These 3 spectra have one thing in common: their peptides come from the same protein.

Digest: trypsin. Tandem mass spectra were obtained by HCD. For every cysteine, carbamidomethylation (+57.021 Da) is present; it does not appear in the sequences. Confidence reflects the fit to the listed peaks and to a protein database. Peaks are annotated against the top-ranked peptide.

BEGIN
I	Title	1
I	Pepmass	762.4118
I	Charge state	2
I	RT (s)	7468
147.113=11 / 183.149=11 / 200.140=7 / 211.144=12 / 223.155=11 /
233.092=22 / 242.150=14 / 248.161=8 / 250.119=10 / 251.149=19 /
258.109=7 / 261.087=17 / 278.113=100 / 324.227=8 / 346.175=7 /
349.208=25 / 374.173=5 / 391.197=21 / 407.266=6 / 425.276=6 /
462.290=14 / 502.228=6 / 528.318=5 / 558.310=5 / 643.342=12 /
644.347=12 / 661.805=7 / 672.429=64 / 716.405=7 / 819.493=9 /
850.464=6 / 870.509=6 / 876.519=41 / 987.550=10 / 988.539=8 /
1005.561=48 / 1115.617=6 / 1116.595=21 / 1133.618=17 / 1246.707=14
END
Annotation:
  147.113 y1
  248.161 y2
  349.208 y3
  462.290 y4
  672.429 y6
  819.493 y7
  876.519 y8
  1005.561 y9
  1133.618 y10
  1246.707 y11
  278.113 b2
  391.197 b3
  987.550 y9-H2O
  988.539 y9-NH3
  1115.617 y10-H2O
  1116.595 y10-NH3
  558.310 y10-H2O²⁺
  261.087 b2-NH3
  374.173 b3-NH3
  502.228 b4-NH3
  250.119 a2
  183.149 internal-PL-CO
  211.144 internal-PL
  242.150 internal-LQ
  258.109 internal-QE
  324.227 internal-PLL
  425.276 internal-PLLT
Best match: YNLQEGFPLLTTK
Probability: 99%

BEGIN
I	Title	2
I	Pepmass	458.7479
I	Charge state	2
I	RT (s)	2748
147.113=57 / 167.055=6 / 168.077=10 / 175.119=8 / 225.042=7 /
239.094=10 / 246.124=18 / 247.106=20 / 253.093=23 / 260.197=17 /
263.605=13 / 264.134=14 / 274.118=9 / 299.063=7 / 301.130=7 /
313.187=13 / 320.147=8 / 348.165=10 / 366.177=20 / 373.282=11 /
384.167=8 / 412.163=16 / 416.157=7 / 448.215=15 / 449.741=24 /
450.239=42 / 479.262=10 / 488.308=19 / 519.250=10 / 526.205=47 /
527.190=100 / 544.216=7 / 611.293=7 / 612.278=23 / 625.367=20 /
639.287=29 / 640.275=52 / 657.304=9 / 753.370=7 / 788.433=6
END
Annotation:
  147.113 y1
  260.197 y2
  373.282 y3
  488.308 y4
  625.367 y5
  313.187 y5²⁺
  788.433 y6
  544.216 b4
  657.304 b5
  274.118 b2-H2O
  412.163 b3-NH3
  526.205 b4-H2O
  527.190 b4-NH3
  263.605 b4-H2O²⁺
  639.287 b5-H2O
  640.275 b5-NH3
  320.147 b5-H2O²⁺
  264.134 a2
  449.741 precursor-H2O²⁺
  450.239 precursor-NH3²⁺
  253.093 internal-HD
  301.130 internal-YH
  366.177 internal-HDL
  416.157 internal-YHD
  479.262 internal-HDLI
Best match: QYHDLIK
Probability: 99%

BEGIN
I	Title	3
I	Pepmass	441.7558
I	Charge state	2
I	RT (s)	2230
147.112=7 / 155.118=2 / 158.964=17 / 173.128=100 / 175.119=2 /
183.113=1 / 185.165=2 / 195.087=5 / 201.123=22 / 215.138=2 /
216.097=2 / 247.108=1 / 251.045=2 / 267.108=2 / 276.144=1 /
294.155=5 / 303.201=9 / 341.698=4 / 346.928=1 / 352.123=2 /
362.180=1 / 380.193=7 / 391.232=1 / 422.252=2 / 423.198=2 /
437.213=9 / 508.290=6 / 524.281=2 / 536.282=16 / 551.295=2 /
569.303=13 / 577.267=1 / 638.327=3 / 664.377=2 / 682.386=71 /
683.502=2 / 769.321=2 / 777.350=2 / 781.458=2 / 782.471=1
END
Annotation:
  147.112 y1
  303.201 y3
  569.303 y5
  682.386 y6
  341.698 y6²⁺
  781.458 y7
  391.232 y7²⁺
  201.123 b2
  422.252 y4-H2O
  551.295 y5-H2O
  664.377 y6-H2O
  183.113 b2-H2O
  173.128 a2
  195.087 internal-HG
  267.108 internal-EH
  294.155 internal-HGV
  362.180 internal-LEH-H2O
  380.193 internal-LEH
  423.198 internal-EHGV
  437.213 internal-LEHG
Best match: TVLEHGVK
Probability: 99%

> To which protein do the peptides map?
Thymidylate synthase (thyA, Q6MID2, Bdellovibrio bacteriovorus).

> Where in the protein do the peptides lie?
QYHDLIK (3-9), TVLEHGVK (10-17), YNLQEGFPLLTTK (36-48).

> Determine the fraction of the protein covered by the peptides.
11% (28 of 264 residues).